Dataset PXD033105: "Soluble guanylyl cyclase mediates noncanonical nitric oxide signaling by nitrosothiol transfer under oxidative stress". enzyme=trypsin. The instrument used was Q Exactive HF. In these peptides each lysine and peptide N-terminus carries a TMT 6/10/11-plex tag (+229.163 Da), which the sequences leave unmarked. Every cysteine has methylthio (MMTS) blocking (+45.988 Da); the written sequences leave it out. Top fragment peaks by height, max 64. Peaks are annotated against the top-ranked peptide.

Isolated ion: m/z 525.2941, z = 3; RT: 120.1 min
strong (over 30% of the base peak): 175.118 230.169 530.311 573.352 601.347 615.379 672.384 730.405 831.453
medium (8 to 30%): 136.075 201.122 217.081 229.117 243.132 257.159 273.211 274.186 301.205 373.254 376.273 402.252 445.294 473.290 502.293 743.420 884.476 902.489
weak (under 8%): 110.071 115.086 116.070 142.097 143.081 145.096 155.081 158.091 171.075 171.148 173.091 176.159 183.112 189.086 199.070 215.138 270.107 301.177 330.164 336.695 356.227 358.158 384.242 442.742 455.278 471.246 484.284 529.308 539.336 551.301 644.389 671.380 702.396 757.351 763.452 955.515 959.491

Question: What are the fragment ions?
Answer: 175.12 -> y1 +R | 274.19 -> y2 +V | 373.25 -> y3 +V | 502.29 -> y4 +E | 615.38 -> y5 +L | 730.41 -> y6 +D | 831.45 -> y7 +T | 902.49 -> y8 +A | 301.21 -> b1 +A | 402.25 -> b2 +T | 473.29 -> b3 +A | 530.31 -> b4 +G | 601.35 -> b5 +A | 672.38 -> b6 +A | 743.42 -> b7 +A | 959.49 -> b9 +TD | 158.09 -> y1-NH3 | 257.16 -> y2-NH3 | 356.23 -> y3-NH3 | 484.28 -> y4-H2O | 884.48 -> y8-H2O | 442.74 -> y8-H2O^2 | 955.52 -> y9-H2O | 384.24 -> b2-H2O | 455.28 -> b3-H2O | 273.21 -> a1 | 445.29 -> a3 | 573.35 -> a5 | 644.39 -> a6 | 115.09 -> internal AA-CO | 143.08 -> internal AA | 145.10 -> internal TA-CO | 155.08 -> internal TA-H2O | 173.09 -> internal TA | 189.09 -> internal TD-CO | 199.07 -> internal TD-H2O | 201.12 -> internal DL-CO | 215.14 -> internal LE-CO | 217.08 -> internal TD | 229.12 -> internal DL | 243.13 -> internal LE | 330.16 -> internal TDL | 358.16 -> internal DLE | 230.17 -> tag ion

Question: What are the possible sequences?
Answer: ATAGAAATDLEVVR, 0.99

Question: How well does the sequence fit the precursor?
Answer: The theoretical value, m/z 525.2964, yields a relative error of -4.4 ppm.

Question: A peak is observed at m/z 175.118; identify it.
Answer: Assignment for m/z 175.118: y1, i.e. the last residue (R), charge 1+.

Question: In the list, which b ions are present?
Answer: b1, b2, b3, b4, b5, b6, b7 and b9.

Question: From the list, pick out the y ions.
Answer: y1, y2, y3, y4, y5, y6, y7 and y8.